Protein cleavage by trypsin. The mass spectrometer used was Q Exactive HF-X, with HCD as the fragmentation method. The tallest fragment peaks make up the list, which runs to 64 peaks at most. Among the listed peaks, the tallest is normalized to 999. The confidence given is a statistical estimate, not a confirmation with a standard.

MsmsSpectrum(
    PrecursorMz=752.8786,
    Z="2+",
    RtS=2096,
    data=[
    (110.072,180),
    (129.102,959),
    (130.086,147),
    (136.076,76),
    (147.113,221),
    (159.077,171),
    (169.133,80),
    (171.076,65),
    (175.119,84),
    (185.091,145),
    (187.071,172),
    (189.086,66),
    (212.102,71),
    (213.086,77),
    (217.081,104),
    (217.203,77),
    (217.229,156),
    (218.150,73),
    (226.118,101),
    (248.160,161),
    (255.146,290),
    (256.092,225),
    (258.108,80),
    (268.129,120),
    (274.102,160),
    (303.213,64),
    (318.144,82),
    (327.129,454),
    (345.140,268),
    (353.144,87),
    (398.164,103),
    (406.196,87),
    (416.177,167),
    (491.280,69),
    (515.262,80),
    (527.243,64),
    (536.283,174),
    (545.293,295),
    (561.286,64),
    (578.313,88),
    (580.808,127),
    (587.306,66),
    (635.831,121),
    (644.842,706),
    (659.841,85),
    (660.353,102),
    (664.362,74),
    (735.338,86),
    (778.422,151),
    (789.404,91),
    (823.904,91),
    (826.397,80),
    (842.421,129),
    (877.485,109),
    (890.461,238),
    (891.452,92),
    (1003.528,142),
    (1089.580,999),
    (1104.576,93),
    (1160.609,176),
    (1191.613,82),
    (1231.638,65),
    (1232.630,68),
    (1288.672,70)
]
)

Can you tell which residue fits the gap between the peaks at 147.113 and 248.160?
The separation is 101.047, consistent with threonine (T) at residue mass 101.048.

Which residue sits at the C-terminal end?
Lysine, symbol K.

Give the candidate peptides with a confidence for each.
DASAAPDVSLSKDTK (high)

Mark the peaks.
[(129.102, "y1-H2O"), (130.086, "y1-NH3"), (147.113, "y1"), (159.077, "a2"), (185.091, "internal-PD-CO"), (187.071, "b2"), (189.086, "internal-DT-CO"), (213.086, "internal-PD"), (217.081, "internal-DT"), (248.160, "y2"), (256.092, "b3-H2O"), (274.102, "b3"), (327.129, "b4-H2O"), (345.140, "b4"), (398.164, "b5-H2O"), (416.177, "b5"), (491.280, "y4"), (536.283, "y10-H2O²⁺"), (545.293, "y10²⁺"), (561.286, "y5-NH3"), (578.313, "y5"), (580.808, "y11²⁺"), (659.841, "y13²⁺"), (778.422, "y7"), (877.485, "y8"), (1089.580, "y10"), (1160.609, "y11"), (1231.638, "y12")]

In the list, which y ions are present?
y1, y2, y4, y5, y7, y8, y10, y11, y12 and y13.

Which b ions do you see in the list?
b2, b3, b4 and b5.

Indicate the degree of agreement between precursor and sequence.
The deviation from the calculated m/z of 752.8781 is +0.7 ppm.